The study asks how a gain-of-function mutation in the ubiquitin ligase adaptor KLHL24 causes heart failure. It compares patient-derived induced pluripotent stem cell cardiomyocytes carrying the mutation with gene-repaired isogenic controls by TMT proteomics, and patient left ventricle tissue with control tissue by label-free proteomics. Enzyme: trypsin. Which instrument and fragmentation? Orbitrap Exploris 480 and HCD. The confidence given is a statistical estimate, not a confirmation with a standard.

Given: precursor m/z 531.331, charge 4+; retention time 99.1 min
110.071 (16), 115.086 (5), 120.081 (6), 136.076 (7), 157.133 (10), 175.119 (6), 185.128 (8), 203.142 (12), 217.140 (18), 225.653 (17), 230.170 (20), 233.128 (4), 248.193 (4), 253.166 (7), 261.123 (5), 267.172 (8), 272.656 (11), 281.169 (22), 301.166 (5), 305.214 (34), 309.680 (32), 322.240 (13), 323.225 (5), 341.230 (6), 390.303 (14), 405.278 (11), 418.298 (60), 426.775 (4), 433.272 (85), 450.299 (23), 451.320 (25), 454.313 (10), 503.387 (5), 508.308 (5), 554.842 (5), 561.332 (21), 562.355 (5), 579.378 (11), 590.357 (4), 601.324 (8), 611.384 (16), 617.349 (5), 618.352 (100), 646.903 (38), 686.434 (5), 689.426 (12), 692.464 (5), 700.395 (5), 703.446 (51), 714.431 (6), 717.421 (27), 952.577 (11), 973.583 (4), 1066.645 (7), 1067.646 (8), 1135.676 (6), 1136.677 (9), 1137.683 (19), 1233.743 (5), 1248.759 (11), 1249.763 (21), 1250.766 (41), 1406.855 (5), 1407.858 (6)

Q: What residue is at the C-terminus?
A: K, lysine.

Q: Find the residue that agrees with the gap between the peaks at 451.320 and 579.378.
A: The interval measures 128.058 and matches glutamine (Q), residue mass 128.059.

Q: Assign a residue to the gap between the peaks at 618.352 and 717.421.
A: The peaks are 99.069 apart, matching valine (V) with residue mass 99.068.

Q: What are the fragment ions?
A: 451.320 = y1 | 579.378 = y2 | 692.464 = y3 | 952.577 = y5 | 554.842 = y6^2 | 611.384 = y7^2 | 646.903 = y8^2 | 703.446 = y9^2 | 433.272 = b1 | 561.332 = b2 | 618.352 = b3 | 717.421 = b4 | 562.355 = y2-17 | 601.324 = b3-17 | 700.395 = b4-17 | 1249.763 = b9-18 | 405.278 = a1 | 590.357 = a3 | 689.426 = a4 | 157.133 = internal LA-28 | 185.128 = internal LA | 233.128 = internal PY-28 | 261.123 = internal PY | 341.230 = internal ALR | 454.313 = internal LALR | 136.076 = immonium Y | 305.214 = whole tag

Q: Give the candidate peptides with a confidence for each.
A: [TMTpro]-QQGVLALRPYLQK[TMTpro]
Confidence: 99%

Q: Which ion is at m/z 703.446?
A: The ion y9^2 gives the peak at m/z 703.446; it corresponds to the last 9 residues (LALRPYLQK), charge 2+.

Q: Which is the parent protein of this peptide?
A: Methionine--tRNA ligase, cytoplasmic (MARS1, P56192), residues 192 to 204.